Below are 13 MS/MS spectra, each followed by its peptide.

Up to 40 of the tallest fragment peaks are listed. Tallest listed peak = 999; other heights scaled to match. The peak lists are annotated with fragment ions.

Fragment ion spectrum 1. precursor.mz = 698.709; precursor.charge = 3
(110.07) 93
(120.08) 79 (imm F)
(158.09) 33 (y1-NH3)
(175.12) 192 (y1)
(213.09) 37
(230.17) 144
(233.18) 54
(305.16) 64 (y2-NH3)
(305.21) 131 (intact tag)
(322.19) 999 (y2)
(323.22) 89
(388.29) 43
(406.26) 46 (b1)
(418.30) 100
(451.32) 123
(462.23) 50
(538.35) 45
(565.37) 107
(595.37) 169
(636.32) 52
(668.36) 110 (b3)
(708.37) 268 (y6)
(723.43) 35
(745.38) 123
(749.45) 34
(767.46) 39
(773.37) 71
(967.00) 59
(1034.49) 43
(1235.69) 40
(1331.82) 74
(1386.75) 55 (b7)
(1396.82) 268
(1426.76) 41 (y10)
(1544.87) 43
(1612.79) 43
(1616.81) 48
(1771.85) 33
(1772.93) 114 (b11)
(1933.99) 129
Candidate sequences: {"[+304.2071]-TFDK[+304.2071]NGDGTIDFR": "90%"}
Order not fixed by the main ion series: F2-D3, K4-D7, G8-D11

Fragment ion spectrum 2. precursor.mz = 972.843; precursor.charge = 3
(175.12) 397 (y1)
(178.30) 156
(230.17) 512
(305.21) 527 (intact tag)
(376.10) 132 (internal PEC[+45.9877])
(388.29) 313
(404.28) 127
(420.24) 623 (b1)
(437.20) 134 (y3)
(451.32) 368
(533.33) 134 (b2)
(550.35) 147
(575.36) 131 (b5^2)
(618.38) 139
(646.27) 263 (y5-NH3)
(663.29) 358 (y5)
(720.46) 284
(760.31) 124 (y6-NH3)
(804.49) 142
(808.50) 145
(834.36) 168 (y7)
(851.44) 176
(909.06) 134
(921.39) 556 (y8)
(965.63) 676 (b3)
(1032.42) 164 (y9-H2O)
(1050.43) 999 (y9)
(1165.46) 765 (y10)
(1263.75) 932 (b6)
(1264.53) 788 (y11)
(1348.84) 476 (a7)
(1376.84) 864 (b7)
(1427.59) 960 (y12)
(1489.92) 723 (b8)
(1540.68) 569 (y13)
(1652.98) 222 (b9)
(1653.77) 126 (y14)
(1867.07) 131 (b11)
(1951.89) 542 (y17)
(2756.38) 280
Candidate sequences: {"[+304.2071]-DLK[+304.2071]PSNILYVDESGNPEC[+45.9877]LR": "90%"}

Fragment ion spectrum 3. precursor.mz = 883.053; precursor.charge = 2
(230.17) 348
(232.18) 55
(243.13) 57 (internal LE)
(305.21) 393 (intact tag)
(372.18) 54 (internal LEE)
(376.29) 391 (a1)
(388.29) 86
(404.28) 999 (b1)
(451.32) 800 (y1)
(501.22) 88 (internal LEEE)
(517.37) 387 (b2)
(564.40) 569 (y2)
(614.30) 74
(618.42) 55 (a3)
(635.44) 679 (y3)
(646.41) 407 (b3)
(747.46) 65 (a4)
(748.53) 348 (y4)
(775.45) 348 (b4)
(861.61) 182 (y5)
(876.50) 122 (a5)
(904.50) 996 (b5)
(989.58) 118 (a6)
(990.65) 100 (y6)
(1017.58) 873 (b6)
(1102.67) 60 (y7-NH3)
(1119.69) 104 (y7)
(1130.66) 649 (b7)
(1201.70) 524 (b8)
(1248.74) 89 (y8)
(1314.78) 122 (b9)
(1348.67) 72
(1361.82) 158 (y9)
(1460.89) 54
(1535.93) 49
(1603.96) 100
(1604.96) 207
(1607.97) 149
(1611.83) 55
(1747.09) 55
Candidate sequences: {"[+304.2071]-VLEEELLALK[+304.2071]": "99%"}
Order not fixed by the main ion series: none

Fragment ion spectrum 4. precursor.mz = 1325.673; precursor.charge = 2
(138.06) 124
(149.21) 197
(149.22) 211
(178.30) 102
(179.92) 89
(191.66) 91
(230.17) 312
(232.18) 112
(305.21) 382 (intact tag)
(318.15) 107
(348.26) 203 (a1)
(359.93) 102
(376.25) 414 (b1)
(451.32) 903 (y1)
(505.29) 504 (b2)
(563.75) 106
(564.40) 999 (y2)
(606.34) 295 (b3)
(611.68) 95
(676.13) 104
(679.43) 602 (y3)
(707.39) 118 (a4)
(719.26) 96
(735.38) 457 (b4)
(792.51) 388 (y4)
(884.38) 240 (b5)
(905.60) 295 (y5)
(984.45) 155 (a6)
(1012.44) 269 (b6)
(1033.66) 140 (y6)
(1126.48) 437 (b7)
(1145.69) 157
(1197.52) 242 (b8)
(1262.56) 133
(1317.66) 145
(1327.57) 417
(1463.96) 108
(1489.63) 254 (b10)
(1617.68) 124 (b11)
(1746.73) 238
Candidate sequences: {"[+304.2071]-AETEC[+45.9877]QNAEYQQLLDIK[+304.2071]": "90%"}

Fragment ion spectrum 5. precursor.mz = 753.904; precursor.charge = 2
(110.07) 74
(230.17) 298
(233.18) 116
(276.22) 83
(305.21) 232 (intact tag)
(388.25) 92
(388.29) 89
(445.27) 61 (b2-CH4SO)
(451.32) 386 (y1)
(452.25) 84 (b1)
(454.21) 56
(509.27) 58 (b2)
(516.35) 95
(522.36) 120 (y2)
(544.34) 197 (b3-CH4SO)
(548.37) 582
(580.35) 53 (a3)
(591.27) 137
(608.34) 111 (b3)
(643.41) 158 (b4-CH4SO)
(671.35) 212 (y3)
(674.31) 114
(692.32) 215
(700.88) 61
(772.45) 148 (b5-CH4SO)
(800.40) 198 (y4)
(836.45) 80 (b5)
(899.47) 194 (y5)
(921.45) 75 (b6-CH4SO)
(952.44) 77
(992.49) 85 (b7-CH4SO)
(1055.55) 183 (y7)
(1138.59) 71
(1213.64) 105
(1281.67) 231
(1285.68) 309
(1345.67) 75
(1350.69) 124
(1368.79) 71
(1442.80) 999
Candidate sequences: {"[+304.2071]-M[+15.9949]GVVEC[+45.9877]AK[+304.2071]": "90%"}

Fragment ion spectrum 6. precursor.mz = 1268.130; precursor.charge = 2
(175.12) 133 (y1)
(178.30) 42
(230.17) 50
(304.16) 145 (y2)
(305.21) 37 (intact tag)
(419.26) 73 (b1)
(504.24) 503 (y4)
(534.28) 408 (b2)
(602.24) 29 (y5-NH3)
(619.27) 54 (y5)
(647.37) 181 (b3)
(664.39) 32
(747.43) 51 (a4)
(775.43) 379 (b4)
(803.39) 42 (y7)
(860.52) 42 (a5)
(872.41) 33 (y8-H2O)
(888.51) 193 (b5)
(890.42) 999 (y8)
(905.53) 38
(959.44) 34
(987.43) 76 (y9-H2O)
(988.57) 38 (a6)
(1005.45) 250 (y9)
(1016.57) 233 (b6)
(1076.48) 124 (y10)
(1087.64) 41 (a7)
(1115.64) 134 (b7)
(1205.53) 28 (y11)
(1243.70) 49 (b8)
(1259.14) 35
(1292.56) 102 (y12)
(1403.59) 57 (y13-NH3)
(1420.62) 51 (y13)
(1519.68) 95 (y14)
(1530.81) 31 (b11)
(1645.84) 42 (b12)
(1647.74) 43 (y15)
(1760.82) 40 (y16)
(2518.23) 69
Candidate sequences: {"[+304.2071]-NDLQLQVQSEADSLADAEER": "99%"}
Order not fixed by the main ion series: L14-A15, A17-E18

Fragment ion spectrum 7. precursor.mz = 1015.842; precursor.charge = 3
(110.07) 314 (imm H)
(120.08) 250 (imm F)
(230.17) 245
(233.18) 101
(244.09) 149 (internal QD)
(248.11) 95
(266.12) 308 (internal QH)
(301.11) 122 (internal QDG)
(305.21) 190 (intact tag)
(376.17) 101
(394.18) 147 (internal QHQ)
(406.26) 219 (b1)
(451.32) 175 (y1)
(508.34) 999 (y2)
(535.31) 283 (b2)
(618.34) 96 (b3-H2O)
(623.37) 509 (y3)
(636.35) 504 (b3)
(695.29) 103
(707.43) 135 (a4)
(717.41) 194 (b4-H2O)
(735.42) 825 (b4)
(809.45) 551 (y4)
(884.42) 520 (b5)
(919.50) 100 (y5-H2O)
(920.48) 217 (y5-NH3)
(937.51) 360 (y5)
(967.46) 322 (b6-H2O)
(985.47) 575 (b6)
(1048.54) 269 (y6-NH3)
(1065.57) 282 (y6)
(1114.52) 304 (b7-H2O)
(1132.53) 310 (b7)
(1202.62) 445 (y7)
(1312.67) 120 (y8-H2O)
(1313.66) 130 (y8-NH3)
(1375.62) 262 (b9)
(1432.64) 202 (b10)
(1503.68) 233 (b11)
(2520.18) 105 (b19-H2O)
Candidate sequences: {"[+304.2071]-TETVC[+45.9877]TFQDGALVQHQQWDGK[+304.2071]": "90%"}

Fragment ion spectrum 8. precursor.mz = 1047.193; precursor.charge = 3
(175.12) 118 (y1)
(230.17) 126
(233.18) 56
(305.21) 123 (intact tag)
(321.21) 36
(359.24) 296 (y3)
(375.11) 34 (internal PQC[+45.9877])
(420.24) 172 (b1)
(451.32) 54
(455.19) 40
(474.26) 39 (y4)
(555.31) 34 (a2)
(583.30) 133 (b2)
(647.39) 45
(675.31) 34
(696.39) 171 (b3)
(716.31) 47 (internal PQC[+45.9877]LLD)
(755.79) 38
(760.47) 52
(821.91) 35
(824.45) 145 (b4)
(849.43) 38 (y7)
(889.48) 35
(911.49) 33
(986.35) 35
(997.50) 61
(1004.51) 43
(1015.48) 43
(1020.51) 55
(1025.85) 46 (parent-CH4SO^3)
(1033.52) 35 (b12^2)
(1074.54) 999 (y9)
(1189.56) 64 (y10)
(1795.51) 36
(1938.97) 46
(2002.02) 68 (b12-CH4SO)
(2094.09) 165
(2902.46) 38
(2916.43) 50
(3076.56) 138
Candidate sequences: {"[+304.2071]-DYIQSTM[+15.9949]ETEK[+304.2071]DPQC[+45.9877]LLDLAR": "90%"}

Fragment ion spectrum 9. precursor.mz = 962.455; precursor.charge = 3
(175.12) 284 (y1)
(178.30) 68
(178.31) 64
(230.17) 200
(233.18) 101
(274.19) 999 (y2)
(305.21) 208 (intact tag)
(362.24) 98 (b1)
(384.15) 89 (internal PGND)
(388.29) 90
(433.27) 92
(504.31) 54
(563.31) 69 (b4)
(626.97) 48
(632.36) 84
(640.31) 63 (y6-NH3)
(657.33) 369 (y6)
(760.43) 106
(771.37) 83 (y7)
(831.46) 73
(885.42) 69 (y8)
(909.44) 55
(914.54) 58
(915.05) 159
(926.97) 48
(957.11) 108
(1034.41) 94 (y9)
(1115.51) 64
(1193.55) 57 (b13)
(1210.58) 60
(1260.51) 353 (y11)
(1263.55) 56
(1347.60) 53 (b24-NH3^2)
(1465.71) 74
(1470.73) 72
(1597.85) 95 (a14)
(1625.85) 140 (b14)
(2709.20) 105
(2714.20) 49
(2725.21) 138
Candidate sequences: {"[+304.2071]-GGSGGSGGSGGGNK[+304.2071]PEC[+45.9877]NNPGNDVR": "90%"}

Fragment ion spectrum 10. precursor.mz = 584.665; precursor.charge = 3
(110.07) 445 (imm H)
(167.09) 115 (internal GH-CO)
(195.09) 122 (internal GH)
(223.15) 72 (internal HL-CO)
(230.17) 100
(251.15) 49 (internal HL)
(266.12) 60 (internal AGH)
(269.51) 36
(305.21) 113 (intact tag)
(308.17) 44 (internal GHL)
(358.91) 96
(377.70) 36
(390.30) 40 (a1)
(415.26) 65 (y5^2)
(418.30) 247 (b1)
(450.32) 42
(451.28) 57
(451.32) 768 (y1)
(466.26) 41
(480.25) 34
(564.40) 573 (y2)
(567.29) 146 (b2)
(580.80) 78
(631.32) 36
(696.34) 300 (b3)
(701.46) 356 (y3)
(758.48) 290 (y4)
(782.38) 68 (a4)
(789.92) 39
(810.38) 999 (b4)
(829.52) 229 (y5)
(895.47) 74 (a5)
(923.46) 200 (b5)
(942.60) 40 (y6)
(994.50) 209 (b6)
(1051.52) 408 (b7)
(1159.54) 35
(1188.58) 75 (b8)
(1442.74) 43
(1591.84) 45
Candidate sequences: {"[+304.2071]-LC[+45.9877]ENIAGHLK[+304.2071]": "90%"}

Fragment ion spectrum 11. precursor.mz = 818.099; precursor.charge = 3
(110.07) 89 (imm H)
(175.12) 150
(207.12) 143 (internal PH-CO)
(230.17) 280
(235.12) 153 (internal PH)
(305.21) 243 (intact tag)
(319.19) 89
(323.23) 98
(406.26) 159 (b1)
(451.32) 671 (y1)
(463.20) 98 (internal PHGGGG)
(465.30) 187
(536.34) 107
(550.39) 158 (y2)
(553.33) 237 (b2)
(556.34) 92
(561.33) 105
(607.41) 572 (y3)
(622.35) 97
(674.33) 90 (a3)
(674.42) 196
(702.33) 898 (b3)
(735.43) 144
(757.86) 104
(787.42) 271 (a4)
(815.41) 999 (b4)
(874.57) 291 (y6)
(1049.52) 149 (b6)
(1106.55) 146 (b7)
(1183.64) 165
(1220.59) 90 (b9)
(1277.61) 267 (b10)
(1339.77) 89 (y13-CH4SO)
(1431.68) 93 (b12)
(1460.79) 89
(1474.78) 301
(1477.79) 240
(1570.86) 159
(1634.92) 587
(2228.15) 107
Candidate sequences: {"[+304.2071]-TFC[+45.9877]IPHGGGGPGM[+15.9949]GPIGVK[+304.2071]": "90%"}

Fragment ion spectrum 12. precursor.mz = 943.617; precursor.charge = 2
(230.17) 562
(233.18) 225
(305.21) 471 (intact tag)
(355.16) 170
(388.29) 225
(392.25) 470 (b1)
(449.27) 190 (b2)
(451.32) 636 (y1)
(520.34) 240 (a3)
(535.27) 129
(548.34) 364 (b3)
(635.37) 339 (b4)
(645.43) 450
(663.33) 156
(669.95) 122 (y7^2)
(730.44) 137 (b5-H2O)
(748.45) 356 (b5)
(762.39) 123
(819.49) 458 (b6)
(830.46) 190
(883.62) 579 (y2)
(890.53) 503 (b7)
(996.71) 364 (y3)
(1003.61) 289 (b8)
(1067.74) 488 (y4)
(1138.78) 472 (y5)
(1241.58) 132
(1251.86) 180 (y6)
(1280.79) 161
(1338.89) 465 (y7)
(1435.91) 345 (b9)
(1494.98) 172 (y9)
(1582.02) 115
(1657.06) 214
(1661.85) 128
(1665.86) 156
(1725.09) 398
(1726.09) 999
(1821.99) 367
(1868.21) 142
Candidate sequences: {"[+304.2071]-SGVSLAALK[+304.2071]K[+304.2071]": "99%"}
Order not fixed by the main ion series: none

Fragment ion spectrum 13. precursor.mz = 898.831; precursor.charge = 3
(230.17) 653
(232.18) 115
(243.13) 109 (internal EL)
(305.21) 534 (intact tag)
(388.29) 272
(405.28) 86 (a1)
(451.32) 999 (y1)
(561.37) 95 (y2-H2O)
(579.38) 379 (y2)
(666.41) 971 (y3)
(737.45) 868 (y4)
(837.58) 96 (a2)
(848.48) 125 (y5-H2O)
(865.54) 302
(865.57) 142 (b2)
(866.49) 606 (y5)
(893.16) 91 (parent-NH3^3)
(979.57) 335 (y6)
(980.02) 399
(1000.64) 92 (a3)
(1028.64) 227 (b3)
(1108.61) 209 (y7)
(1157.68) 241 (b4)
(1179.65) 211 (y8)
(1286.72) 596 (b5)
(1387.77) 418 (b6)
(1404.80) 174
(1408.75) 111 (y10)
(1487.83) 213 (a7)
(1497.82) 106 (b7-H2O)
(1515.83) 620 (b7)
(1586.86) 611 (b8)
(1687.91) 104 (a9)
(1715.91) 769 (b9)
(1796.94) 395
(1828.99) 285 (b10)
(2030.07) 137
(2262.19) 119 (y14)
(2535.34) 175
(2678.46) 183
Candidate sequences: {"[+304.2071]-QK[+304.2071]YEETQAELEASQK[+304.2071]": "99%"}
Order not fixed by the main ion series: none

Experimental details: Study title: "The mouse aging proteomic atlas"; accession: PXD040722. Species: Mus musculus. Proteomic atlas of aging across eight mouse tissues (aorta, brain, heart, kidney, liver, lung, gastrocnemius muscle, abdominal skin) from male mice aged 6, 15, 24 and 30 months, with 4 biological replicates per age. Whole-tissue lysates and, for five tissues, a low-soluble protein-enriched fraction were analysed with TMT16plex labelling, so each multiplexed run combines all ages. The proteins had been digested by trypsin. Source instrument: Orbitrap Fusion Lumos.